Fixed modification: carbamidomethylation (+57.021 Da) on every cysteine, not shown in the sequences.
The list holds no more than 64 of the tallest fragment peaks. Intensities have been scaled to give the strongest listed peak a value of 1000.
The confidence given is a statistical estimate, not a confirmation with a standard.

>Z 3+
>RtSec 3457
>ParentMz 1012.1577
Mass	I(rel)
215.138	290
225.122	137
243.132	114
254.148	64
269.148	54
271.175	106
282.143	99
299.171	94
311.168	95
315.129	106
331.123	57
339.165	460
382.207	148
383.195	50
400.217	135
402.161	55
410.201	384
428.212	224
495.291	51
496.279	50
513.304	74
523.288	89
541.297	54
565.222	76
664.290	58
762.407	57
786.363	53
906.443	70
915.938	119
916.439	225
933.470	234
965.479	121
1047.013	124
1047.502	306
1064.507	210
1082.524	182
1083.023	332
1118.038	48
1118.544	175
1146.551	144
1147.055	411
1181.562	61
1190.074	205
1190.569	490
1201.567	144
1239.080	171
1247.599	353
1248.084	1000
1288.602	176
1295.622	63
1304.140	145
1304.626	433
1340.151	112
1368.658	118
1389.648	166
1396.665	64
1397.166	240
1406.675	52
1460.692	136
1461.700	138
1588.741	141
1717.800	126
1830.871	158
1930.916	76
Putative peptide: ELGGAIDSGAAYVLEQATSHMGNSTQTAVR - secure
Molecular formula: C126H204N38O47S; Calculated mass: 3033.4462 Da; Mass error: +1.7 ppm; Backbone bonds with an ion: 19 of 29; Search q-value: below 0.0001; Protein: Atlastin GTPase 3 (ATL3, A0A8C0RFK5); Location: 503-532; Species: Canis lupus
Fragment ions: y_7 = 762.41; y_9 +GN = 933.47; y_10 +M = 1064.51; y_11 +H = 1201.57; y_12 +S = 1288.60; y_13 +T = 1389.65; y_14 +A = 1460.69; y_15 +Q = 1588.74; y_16 +E = 1717.80; y_17 +L = 1830.87; y_17(2+) = 915.94; y_18(2+) +V = 965.48; y_19(2+) +Y = 1047.01; y_20(2+) +A = 1082.52; y_21(2+) +A = 1118.04; y_22(2+) +G = 1146.55; y_23(2+) +S = 1190.07; y_24(2+) +D = 1247.60; y_25(2+) +I = 1304.14; y_28(2+) +GGA = 1396.67; b_2 +EL = 243.13; b_5 +GGA = 428.21; b_6 +I = 541.30; y_9-NH3 = 916.44; y_15-NH3(2+) = 786.36; y_23-NH3(2+) = 1181.56; y_24-NH3(2+) = 1239.08; y_25-NH3(2+) = 1295.62; b_2-H2O = 225.12; b_3-H2O = 282.14; b_4-H2O = 339.17; b_5-H2O = 410.20; b_6-H2O = 523.29; a_2 = 215.14; a_5 = 400.22; a_6 = 513.30; int LGGA = 299.17; int DSGA = 331.12; y_20(2+) isotope = 1083.02; y_23(2+) isotope = 1190.57; y_14 isotope = 1461.70

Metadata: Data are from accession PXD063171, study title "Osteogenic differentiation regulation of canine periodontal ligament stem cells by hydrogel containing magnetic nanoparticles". Sample origin: Canis lupus lupus. Digestion protease: trypsin. Analysis was carried out on Q Exactive.